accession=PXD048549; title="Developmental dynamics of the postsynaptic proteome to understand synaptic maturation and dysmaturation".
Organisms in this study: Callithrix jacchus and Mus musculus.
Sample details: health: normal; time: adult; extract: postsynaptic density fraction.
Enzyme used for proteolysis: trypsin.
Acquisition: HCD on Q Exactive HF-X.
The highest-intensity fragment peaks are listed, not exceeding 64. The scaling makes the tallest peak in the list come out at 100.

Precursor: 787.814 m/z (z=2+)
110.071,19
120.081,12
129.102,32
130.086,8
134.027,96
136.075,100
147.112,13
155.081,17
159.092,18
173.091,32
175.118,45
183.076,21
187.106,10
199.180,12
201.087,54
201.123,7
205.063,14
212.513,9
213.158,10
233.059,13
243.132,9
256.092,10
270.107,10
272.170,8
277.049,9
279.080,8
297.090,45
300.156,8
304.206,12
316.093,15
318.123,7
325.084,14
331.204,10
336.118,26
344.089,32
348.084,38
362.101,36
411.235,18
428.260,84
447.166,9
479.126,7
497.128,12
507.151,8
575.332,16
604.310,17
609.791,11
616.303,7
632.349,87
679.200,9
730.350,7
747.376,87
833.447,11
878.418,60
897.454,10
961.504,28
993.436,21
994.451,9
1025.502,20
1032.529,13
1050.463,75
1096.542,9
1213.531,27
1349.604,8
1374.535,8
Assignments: 175.12 [y1 +R]; 331.20 [y3 +GV]; 428.26 [y4 +P]; 575.33 [y5 +F]; 632.35 [y6 +G]; 747.38 [y7 +D]; 878.42 [y8 +M]; 993.44 [y9 +D]; 1050.46 [y10 +G]; 1213.53 [y11 +Y]; 1374.54 [y12 +C(cm)]; 201.09 [b2 +EA]; 362.10 [b3 +C(cm)]; 411.24 [y4-NH3]; 730.35 [y7-NH3]; 183.08 [b2-H2O]; 344.09 [b3-H2O]; 507.15 [b4-H2O]; 679.20 [b6-H2O]; 173.09 [a2]; 155.08 [internal PG]; 205.06 [internal AC(cm)-CO]; 233.06 [internal AC(cm)]; 297.09 [internal C(cm)Y-CO]; 325.08 [internal C(cm)Y]; 336.12 [internal YGD]; 120.08 [imm. F]; 136.08 [imm. Y]
Candidate: EAC(cm)YGDMDGFPGVR
Match probability: 99%
Mods: carboxymethylation on C3
Elemental formula: C66H95N17O24S2
Intensity explained: 64%
Cleavages seen: 11 of 13
Protein match: Brevican core protein (BCAN, U3DP31)
Position in protein: 222-235
Neutral mass: 1573.613 Da
Order not shown by the fragments: E1-A2, G12-V13